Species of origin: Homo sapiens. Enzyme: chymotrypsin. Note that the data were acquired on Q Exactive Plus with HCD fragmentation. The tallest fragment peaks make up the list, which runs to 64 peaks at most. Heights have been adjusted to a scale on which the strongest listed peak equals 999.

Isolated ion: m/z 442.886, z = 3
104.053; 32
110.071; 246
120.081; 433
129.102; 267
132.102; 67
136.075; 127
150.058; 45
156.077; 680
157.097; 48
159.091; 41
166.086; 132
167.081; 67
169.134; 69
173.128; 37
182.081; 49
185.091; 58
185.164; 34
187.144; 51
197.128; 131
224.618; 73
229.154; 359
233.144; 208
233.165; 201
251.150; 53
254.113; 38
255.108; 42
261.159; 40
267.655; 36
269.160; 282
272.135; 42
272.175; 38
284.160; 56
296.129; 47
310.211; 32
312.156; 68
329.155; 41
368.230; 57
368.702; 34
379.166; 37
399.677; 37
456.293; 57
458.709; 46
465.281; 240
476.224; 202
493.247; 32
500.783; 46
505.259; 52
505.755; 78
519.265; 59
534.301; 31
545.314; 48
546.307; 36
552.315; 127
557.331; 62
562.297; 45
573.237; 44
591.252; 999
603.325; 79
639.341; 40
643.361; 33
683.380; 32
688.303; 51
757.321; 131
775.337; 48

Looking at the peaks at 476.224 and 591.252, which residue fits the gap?
A residue mass of 115.027, that of aspartate (D), matches the observed gap of 115.028.

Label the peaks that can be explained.
  156.077 y1 +H
  269.160 y2 +L
  368.230 y3 +V
  465.281 y4 +P
  233.144 y4++
  552.315 y5 +S
  639.341 y6 +S
  368.702 y7++ +P
  272.135 b2 +DR
  329.155 b3 +G
  476.224 b4 +F
  591.252 b5 +D
  296.129 b5++
  688.303 b6 +P
  775.337 b7 +S
  251.150 y2-H2O
  534.301 y5-H2O
  267.655 y5-H2O++
  255.108 b2-NH3
  573.237 b5-H2O
  757.321 b7-H2O
  379.166 b7-H2O++
  157.097 int PS-CO
  167.081 int PS-H2O
  169.134 int PV-CO
  185.091 int PS
  197.128 int PV
  284.160 int SPV
  310.211 int PVL
  110.071 immonium H
  120.081 immonium F

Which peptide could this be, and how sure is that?
1. DRGFDPSSPVLH | very high, 99%

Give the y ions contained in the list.
y1, y2, y3, y4, y5, y6 and y7.

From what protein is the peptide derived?
Syntaxin-binding protein 1 (STXBP1, P61764), residues 234 to 245.

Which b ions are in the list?
b2, b3, b4, b5, b6 and b7.